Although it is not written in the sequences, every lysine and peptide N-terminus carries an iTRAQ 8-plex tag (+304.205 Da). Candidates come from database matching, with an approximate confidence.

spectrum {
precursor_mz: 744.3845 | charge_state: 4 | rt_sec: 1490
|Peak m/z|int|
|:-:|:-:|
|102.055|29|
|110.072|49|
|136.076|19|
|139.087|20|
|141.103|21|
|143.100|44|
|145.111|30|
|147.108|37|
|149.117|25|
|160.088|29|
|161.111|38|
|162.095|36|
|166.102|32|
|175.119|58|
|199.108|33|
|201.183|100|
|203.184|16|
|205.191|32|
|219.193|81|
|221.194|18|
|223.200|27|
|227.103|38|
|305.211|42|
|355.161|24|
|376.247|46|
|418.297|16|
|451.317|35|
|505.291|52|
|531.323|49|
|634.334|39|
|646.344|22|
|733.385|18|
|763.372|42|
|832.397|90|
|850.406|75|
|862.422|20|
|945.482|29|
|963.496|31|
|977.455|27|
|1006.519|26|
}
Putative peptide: AEEESLPEQTFKDESDAATLR
Confidence: near certain, 99%
Monoisotopic mass: 2973.5028 Da
Bonds covered: 12 of 20
Observed mass: 2973.509 Da
Residues whose order the peaks leave open: P7-K12, A17-L20
Annotation: 102.055 = E immonium; 175.119 = y1; 199.108 = PE-28 internal; 227.103 = PE internal; 305.211 = intact tag; 355.161 = PEQ internal; 376.247 = b1; 505.291 = b2; 531.323 = y5; 634.334 = b3; 646.344 = y6; 733.385 = y7; 763.372 = b4; 832.397 = b5-18; 850.406 = b5; 862.422 = y8; 945.482 = b6-18; 963.496 = b6; 977.455 = y9; 1006.519 = y15^2+

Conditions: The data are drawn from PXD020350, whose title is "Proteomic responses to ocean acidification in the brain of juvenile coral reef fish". The sample under study is from Acanthochromis polyacanthus. Recorded for this sample: material: whole brain; time: juvenile, 5 weeks old; extract: protein, tryptic peptides, SCX fractionated; mixed channels: control and elevated CO2 (short-term, long-term, inter-generational) for sensitive and tolerant parental phenotypes. Protease for the digest: trypsin. Measurements were performed with Q Exactive HF as the instrument.